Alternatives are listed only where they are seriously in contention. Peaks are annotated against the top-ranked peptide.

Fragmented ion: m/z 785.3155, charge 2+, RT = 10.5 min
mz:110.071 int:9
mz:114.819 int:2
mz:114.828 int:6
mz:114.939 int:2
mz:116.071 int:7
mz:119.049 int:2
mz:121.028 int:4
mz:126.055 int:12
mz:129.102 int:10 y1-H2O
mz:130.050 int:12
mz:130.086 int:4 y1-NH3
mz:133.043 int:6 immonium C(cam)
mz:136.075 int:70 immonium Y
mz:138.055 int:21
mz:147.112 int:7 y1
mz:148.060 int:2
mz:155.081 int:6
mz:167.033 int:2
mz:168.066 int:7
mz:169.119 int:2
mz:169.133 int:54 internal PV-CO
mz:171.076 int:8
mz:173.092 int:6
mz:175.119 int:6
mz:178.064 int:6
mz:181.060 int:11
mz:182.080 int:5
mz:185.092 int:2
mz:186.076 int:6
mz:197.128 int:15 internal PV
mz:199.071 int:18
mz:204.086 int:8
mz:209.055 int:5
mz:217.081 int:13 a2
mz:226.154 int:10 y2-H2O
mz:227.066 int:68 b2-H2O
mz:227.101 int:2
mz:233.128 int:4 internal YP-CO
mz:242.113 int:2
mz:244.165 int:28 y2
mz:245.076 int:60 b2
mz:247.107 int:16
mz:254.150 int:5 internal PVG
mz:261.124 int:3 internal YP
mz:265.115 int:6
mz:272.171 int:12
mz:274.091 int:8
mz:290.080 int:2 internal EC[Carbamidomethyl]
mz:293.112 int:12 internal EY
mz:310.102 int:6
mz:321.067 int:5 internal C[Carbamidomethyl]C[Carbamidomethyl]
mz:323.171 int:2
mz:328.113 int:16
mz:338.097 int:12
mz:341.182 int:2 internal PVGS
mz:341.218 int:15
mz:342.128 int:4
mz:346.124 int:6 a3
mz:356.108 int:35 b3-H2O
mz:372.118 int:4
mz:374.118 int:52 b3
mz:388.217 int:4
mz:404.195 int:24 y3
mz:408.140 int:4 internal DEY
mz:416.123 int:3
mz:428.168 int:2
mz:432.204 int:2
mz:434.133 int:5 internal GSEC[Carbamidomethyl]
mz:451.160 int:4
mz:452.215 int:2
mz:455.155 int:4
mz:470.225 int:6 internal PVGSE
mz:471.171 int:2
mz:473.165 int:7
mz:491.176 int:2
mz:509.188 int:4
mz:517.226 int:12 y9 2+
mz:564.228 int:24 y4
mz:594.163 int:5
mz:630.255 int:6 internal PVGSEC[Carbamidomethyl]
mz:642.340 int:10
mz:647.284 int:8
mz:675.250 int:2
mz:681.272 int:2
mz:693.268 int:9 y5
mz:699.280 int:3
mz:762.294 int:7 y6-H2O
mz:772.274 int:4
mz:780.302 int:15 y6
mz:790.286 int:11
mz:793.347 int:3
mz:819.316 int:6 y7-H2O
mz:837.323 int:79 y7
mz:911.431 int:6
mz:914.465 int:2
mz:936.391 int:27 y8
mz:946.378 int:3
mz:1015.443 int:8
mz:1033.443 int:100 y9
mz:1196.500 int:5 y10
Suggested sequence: EDEYPVGSEC[Carbamidomethyl]C[Carbamidomethyl]PK
Estimated confidence: 0.99
Modifications: carbamidomethylation on C10 and carbamidomethylation on C11; Error: +2.6 ppm; Intensity explained: 67%; Bonds covered: 11 of 12; Source protein: Tumor necrosis factor receptor superfamily member 14 (TNFRSF14, Q92956); Neutral mass: 1568.616 Da; Residues the ladder does not order: E1-D2

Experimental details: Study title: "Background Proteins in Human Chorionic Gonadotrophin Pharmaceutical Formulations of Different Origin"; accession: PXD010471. The sample was sourced from Homo sapiens. Digestion was done with trypsin. Fragmentation: HCD; instrument: Q Exactive.